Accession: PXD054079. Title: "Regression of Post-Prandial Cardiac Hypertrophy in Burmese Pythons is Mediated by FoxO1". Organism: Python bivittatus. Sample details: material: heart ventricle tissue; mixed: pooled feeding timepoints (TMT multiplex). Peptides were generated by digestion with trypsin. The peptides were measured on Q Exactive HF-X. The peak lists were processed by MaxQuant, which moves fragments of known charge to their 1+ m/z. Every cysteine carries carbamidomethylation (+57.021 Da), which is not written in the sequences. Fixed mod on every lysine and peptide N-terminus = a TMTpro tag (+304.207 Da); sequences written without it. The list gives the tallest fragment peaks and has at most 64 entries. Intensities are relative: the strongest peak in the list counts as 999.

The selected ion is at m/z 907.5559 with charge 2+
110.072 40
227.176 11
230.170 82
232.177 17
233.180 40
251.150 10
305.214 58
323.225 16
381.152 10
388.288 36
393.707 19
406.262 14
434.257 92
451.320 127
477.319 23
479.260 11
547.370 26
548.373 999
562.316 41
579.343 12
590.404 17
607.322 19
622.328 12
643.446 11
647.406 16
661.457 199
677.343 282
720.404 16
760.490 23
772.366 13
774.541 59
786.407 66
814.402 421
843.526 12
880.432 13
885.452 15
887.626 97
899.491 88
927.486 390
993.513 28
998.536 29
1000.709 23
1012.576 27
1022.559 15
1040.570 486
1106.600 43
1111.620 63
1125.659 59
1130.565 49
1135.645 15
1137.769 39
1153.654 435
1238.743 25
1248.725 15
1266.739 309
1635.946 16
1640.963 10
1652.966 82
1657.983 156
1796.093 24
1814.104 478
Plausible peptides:
- EQDHILIIPK (prob. 99%)
Modifications: only the fixed ones; Calculated monoisotopic mass: 1813.0959 Da; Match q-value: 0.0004; Protein match: Gamma-adducin (LOC103056288, A0A9F2REK1); Precursor neutral mass: 1813.097 Da
Matched peaks: immonium H 110.072, int. IL 227.176, int. HI 251.150, cleaved tag 305.214, int. QDH 381.152, a1 406.262, b1 434.257, y1 451.320, int. HILI 477.319, int. DHIL 479.260, y2 548.373, b2 562.316, y3-H2O 643.446, y3 661.457, b3 677.343, y4 774.541, a4 786.407, b4 814.402, y5 887.626, a5 899.491, b5 927.486, y6 1000.709, a6 1012.576, b6-H2O 1022.559, b6 1040.570, a7 1125.659, b7-H2O 1135.645, y7 1137.769, b7 1153.654, a8 1238.743, b8-H2O 1248.725, b8 1266.739, p 1814.104